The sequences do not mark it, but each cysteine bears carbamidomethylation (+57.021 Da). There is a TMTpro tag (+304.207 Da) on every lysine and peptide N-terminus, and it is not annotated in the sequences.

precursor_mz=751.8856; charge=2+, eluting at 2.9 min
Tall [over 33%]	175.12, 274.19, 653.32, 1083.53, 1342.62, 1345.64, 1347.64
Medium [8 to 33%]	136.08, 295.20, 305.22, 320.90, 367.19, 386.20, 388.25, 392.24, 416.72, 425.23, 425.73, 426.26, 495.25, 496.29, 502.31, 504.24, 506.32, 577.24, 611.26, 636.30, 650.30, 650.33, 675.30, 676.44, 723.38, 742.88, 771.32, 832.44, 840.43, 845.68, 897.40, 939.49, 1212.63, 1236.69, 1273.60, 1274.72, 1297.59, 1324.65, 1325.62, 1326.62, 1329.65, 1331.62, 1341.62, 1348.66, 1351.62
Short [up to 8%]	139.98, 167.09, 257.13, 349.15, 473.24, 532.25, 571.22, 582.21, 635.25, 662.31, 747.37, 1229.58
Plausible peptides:
#1 DTETVYSEVR (prob. 0.98)
PTMs: only the fixed ones
Molecular formula: C58[13C]7H104N14[15N]2O24
Source protein: Platelet endothelial cell adhesion molecule (PECAM1, P16284)
Protein positions: 708-717
Precursor neutral mass: 1501.757 Da
Stretches of unproven order: T2-E3, T4-V5, Y6-E8
Peak identities: {"y1": 175.12, "y2": 274.19, "y5": 653.32, "y9": 1083.53, "b3": 650.33, "b8": 1229.58, "y3-NH3": 386.20, "y4-NH3": 473.24, "y5-NH3": 636.30, "b5-H2O": 832.44, "a1": 392.24, "parent-H2O++": 742.88, "immonium Y": 136.08, "cleaved tag": 305.22}

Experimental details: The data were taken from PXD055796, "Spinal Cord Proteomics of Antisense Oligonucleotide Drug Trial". Sampled organism(s): Homo sapiens. Sample details: run type: fraction series; material: spinal cord tissue; extract: high-pH reversed-phase peptide fraction; fraction: 28. Protease: trypsin. MS2 spectra: HCD, acquired on Orbitrap Astral.